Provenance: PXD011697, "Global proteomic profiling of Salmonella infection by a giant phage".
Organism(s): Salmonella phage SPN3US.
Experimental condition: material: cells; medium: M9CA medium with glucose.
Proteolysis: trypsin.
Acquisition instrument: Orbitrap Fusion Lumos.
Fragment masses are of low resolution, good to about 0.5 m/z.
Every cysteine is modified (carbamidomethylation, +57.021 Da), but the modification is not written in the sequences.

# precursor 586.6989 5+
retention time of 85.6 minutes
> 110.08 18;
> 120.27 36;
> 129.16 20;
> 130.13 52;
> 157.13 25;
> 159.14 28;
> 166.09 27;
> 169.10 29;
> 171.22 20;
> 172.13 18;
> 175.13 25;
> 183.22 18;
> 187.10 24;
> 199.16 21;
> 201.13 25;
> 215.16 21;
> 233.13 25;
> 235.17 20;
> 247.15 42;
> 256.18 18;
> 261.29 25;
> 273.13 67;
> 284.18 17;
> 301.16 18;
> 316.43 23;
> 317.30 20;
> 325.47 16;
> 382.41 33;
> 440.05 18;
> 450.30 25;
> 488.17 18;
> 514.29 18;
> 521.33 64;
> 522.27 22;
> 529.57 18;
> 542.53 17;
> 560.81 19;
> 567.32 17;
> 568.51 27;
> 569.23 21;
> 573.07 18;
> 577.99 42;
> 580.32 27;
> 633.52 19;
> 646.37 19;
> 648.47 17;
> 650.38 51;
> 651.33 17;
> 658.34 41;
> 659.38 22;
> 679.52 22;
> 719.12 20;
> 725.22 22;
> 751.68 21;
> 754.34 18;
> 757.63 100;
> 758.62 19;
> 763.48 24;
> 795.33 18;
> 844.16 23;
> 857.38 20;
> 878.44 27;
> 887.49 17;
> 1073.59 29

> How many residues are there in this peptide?
24 residues long.

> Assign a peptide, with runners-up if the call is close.
1) NWVM[Oxidation]IPHVTHFDKTDITDLEAFRK (prob. 99%)

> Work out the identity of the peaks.
757.63 (y19^3); 273.13 (a2); 521.33 (y4); 130.13 (y1-NH3); 650.38 (y5); 120.27 (imm. F); 382.41 (y6^2); 159.14 (imm. W); 878.44 (y7); 261.29 (y4^2); 450.30 (y3); 763.48 (y6); 522.27 (y4+i); 719.12 (y12^2); 129.16 (y1-H2O); 301.16 (b2); 110.08 (imm. H); 567.32 (y14^3); 651.33 (y5+i)

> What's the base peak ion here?
The peak at m/z 757.63 is assigned to y19^3, which represents the last 19 residues (PHVTHFDKTDITDLEAFRK), charge 3+.

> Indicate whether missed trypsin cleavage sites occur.
Missed after K13 and R23; count 2.

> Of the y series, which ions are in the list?
y3, y4, y5, y6, y7, y12, y14 and y19.